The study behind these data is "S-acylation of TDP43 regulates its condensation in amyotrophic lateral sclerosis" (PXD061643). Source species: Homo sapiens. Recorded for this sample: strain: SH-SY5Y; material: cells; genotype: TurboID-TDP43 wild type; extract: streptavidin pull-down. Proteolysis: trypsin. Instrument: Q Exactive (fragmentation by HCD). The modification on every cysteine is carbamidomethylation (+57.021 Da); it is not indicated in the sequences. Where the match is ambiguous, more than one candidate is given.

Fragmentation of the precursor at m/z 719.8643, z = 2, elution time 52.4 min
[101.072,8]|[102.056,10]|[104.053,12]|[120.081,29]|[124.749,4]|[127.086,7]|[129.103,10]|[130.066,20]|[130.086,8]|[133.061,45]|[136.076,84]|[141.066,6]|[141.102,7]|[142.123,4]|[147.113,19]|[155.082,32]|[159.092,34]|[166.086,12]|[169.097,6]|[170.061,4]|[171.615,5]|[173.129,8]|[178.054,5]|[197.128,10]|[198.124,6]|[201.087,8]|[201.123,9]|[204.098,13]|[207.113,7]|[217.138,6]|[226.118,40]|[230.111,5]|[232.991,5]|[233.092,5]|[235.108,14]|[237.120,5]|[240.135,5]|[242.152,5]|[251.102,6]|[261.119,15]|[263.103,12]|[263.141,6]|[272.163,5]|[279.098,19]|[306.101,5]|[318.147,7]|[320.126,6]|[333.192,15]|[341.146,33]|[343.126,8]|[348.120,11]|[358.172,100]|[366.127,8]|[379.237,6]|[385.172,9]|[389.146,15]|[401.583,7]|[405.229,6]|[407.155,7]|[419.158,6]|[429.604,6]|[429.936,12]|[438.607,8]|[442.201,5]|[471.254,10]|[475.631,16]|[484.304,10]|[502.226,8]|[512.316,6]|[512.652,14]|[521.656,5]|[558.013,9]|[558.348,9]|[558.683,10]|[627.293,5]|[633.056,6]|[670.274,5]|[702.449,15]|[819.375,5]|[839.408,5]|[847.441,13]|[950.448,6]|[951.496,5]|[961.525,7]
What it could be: {"DFGSIFSTLLPGAN": "99%"}
Modified residues: none | Precursor mass error: +0.0 ppm | Explained intensity: 34% | Source protein: Structural maintenance of chromosomes protein 2 (SMC2, O95347)
Peaks accounted for: 133.061 [y1] | 204.098 [y2] | 261.119 [y3] | 358.172 [y4] | 471.254 [y5] | 263.103 [b2] | 320.126 [b3] | 407.155 [b4] | 341.146 [y4-NH3] | 389.146 [b4-H2O] | 502.226 [b5-H2O] | 235.108 [a2] | 226.118 [PGA internal] | 120.081 [imm(F)]